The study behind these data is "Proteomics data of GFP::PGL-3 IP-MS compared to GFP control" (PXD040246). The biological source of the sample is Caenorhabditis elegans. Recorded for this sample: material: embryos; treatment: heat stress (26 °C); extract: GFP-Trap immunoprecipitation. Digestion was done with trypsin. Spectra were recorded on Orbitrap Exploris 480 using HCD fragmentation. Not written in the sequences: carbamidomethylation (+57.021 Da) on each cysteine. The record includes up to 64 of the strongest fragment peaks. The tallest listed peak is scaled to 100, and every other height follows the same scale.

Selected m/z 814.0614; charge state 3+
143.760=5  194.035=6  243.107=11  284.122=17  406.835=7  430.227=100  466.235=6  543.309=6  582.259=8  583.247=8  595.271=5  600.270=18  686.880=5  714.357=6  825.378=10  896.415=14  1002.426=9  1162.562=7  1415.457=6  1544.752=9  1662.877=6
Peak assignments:
m/z 430.227: y4
m/z 600.270: b6
m/z 284.122: internal PGE
m/z 896.415: b10
m/z 243.107: b2
m/z 825.378: b9
m/z 1544.752: y14
m/z 583.247: b6-NH3
m/z 582.259: b6-H2O
m/z 1162.562: y10
m/z 543.309: y5
Top candidate: NQTGAQPGAAPGEVTEEM[+15.9949]LIPADK, probability 90%
Modified residues: oxidation on M18 | Calculated monoisotopic mass: 2439.1588 Da | Precursor mass error: +1.5 ppm | Intensity explained: 77% | Backbone bonds with an ion: 7 of 23 | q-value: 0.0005 | Species: Caenorhabditis elegans | Observed mass: 2439.162 Da | Order taken from the database: N1-Q2, T3-Q6, P7-A9, P11-V14, T15-L19, P21-K24